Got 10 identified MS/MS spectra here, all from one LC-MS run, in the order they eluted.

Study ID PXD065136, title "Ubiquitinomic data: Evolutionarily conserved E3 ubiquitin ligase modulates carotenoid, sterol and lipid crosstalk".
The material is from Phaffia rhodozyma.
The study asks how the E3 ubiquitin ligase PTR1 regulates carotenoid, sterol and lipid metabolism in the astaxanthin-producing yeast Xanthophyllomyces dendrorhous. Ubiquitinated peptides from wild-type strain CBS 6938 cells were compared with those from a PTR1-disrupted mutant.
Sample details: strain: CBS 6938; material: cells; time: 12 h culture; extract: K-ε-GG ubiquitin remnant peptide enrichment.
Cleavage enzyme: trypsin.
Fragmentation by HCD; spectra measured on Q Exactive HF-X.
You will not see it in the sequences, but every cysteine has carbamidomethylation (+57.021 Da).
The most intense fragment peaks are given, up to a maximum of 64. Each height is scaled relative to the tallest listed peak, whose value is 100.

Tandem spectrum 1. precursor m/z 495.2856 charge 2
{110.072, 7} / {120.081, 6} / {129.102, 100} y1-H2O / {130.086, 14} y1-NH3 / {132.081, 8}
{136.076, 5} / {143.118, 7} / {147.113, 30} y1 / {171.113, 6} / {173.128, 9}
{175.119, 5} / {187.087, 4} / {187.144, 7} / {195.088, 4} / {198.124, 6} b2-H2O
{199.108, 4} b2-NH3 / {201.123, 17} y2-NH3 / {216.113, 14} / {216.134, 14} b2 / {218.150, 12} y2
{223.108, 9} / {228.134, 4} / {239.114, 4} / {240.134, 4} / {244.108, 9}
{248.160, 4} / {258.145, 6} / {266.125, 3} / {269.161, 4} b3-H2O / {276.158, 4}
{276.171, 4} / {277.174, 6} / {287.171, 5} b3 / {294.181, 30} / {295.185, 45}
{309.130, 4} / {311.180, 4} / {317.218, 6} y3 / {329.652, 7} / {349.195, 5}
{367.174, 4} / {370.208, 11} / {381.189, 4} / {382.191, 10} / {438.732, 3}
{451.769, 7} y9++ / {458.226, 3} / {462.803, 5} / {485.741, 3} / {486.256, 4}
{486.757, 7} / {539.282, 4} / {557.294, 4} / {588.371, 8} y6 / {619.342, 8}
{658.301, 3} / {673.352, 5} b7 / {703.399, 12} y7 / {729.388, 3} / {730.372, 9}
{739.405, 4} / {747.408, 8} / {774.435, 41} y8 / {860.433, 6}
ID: SKADGTLVAK
Confidence: 99%

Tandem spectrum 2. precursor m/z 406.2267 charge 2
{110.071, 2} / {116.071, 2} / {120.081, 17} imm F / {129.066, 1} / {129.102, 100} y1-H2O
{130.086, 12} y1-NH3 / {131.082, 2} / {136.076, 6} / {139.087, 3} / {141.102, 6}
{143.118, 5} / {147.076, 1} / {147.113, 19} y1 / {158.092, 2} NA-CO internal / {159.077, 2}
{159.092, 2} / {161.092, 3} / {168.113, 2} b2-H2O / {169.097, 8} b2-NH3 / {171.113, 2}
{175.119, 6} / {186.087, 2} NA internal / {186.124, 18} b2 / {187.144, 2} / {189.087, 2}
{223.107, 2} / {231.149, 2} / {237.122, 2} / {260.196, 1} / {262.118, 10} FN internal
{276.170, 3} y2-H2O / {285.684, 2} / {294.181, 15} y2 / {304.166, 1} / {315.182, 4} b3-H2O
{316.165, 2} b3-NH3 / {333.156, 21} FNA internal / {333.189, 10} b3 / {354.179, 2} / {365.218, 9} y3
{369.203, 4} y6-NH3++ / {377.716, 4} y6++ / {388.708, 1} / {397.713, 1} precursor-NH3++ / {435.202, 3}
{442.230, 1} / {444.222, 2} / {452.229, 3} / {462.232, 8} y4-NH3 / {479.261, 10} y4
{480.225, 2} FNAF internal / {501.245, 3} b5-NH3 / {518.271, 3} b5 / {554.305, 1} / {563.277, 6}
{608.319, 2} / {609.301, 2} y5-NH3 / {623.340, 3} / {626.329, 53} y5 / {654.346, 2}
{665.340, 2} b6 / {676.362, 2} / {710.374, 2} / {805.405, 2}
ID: GKFNAFK
Confidence: 99%

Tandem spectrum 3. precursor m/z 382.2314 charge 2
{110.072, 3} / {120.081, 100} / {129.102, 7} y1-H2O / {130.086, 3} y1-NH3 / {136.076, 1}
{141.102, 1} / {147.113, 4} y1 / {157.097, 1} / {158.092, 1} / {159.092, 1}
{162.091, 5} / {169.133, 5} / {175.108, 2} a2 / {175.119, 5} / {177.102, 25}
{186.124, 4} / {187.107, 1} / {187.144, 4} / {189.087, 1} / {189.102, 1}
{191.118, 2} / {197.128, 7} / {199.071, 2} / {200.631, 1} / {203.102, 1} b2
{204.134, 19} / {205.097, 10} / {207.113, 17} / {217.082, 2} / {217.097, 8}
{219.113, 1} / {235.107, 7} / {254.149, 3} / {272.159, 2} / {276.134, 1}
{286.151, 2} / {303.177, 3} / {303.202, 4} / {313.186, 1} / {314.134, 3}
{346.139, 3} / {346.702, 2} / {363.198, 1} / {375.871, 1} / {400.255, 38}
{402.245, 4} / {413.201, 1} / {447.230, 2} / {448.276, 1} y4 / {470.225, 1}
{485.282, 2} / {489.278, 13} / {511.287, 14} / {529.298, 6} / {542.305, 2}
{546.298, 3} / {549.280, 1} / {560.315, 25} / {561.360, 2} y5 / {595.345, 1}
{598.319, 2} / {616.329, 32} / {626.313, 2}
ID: TTLSTIK
Confidence: 90%
Likely also present: FSEPVGK, 2+, precursor 382.20. Ions: y2 204.134, b2 235.107, y3 303.202, y4 400.255, y5 529.298, y6 616.329

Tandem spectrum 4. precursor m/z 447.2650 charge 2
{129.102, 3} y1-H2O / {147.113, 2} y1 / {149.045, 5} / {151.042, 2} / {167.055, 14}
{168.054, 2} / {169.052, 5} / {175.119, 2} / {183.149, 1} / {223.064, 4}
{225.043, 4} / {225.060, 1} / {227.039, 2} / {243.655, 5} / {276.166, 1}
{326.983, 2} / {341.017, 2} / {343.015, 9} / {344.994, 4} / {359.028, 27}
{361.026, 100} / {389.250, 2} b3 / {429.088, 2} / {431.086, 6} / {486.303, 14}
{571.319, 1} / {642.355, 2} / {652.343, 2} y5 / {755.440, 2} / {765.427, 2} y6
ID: KLFWTAK
Confidence: 90%

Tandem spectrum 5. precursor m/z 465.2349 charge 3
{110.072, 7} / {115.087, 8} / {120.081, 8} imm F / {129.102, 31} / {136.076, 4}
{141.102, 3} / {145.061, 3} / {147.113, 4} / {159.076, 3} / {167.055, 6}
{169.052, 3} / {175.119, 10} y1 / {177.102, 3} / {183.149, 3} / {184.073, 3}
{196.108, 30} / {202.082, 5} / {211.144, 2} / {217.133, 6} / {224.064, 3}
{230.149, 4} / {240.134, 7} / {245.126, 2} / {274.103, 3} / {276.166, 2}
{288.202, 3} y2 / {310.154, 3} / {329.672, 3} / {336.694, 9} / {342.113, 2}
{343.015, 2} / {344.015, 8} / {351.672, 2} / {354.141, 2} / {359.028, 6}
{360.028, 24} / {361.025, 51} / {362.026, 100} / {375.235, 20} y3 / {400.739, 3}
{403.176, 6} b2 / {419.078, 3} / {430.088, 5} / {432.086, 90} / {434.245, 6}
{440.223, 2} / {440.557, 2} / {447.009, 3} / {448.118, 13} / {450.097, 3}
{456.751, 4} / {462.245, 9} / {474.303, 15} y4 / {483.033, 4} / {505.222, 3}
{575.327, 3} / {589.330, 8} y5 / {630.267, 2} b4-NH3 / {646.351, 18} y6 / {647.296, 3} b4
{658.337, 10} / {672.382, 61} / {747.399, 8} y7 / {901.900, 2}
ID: K(gg)CPFTGDVSIR
Confidence: 90%

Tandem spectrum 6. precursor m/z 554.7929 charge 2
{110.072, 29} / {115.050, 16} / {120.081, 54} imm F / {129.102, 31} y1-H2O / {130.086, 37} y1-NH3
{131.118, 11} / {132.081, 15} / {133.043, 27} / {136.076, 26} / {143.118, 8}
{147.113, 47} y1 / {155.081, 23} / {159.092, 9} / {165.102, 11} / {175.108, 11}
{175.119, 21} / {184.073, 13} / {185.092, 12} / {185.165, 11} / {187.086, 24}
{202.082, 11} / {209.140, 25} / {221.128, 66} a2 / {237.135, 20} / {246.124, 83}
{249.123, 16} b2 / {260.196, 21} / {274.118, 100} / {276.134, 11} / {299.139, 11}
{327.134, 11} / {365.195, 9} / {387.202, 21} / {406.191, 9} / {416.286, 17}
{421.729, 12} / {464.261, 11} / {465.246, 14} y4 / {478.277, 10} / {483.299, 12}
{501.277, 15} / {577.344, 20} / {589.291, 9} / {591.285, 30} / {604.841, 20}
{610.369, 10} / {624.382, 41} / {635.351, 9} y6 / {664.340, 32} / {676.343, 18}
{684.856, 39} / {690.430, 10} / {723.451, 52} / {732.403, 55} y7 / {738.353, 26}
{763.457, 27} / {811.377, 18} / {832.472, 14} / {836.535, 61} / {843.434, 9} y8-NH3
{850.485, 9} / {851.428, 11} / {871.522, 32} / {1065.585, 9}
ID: TFQPGLFNGK
Confidence: 99%
Likely also present: SWLVAHGVIK, 2+, precursor 555.33. Ions: y2 260.196, b2 274.118, b3 387.202, y4 416.286, y6 624.382, y7 723.451, y8 836.535

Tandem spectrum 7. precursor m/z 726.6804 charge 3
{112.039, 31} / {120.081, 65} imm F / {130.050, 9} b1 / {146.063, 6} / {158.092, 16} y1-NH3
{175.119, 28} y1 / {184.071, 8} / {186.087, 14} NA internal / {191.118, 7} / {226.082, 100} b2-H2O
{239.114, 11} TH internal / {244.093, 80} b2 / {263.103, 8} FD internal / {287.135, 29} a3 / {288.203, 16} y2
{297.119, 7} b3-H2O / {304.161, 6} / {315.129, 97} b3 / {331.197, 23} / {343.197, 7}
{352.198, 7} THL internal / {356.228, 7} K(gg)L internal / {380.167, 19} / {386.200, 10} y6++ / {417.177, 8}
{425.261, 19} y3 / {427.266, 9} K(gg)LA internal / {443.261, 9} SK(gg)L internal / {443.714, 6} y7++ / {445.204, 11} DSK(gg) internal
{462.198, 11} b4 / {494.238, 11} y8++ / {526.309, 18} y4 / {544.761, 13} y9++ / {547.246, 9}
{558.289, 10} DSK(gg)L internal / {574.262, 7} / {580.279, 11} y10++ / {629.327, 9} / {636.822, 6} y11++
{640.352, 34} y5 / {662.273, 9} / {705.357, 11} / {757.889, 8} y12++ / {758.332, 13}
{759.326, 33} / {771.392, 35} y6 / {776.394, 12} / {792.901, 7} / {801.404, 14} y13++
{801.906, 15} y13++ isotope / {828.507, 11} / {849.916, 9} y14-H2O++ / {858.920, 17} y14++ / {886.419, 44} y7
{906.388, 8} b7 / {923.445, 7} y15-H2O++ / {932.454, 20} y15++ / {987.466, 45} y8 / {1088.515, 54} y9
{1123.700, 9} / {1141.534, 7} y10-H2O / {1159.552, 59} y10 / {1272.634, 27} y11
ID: (ac)-SNAFDSK(gg)LATTDMNTHLR
Confidence: 99%

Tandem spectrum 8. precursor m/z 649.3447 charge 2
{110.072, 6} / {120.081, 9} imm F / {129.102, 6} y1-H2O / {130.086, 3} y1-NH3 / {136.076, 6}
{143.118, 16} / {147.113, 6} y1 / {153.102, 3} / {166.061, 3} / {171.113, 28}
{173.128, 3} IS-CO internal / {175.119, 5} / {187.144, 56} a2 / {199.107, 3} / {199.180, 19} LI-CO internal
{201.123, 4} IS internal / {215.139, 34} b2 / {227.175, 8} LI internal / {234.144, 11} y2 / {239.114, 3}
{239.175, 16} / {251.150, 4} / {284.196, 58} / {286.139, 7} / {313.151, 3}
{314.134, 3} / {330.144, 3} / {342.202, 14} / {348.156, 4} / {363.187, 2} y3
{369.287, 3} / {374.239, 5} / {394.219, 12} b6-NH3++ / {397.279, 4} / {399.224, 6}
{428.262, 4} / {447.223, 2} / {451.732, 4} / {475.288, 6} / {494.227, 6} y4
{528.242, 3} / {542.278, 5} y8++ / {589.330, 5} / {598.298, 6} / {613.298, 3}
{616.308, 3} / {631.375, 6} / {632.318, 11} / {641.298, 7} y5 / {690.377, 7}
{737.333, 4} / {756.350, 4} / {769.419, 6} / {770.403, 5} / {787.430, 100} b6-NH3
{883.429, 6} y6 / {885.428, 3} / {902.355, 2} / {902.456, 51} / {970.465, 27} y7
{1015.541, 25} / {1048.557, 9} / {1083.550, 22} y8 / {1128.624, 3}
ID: TLISK(gg)FMESK
Confidence: 99%
Likely also present: GLLLDPTNTNLK, 2+, precursor 649.87. Ions: b2 171.113, b3 284.196, y3 374.239, b4 397.279, y4 475.288, y5 589.330, y6 690.377, y8 902.456, y9 1015.541, y10 1128.624

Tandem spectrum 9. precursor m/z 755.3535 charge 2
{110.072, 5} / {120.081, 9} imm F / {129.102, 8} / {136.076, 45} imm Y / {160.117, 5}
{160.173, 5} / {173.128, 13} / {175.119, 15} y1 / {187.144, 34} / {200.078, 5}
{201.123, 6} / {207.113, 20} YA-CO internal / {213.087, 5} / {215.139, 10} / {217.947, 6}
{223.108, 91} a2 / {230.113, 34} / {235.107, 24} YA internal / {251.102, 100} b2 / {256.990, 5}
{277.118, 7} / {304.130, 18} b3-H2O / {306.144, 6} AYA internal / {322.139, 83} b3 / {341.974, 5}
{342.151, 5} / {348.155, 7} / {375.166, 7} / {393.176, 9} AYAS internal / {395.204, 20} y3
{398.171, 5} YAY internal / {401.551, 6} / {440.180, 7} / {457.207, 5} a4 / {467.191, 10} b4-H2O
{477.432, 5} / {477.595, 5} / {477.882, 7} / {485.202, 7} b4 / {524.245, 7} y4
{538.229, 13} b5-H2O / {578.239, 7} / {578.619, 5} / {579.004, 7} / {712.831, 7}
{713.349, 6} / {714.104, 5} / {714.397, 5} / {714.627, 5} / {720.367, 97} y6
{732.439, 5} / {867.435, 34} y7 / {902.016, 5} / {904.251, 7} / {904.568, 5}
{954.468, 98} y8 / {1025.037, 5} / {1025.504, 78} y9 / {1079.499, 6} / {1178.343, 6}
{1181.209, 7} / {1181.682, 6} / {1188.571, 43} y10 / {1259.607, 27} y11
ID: SYAYASFPVEGYR
Confidence: 99%

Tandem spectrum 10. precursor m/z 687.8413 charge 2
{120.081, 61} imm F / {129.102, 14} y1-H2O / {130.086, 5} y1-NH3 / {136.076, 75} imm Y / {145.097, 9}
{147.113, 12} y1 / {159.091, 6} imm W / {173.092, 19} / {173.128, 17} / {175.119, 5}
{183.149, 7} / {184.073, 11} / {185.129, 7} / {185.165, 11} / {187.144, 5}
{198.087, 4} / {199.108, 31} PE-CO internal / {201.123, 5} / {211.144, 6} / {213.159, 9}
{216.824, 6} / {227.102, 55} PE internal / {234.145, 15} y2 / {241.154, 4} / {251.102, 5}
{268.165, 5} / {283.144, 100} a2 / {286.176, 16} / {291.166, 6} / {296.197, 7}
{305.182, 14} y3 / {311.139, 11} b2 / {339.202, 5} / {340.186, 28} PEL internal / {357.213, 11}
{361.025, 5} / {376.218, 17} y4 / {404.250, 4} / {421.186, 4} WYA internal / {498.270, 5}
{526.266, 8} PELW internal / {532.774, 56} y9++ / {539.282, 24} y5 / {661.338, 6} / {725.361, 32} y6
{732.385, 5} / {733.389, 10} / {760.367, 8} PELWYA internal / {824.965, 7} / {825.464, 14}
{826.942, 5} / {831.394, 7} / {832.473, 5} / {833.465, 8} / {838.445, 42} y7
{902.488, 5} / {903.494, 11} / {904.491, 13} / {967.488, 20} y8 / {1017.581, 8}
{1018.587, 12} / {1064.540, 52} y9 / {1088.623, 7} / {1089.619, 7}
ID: FYPELWYAASK
Confidence: 99%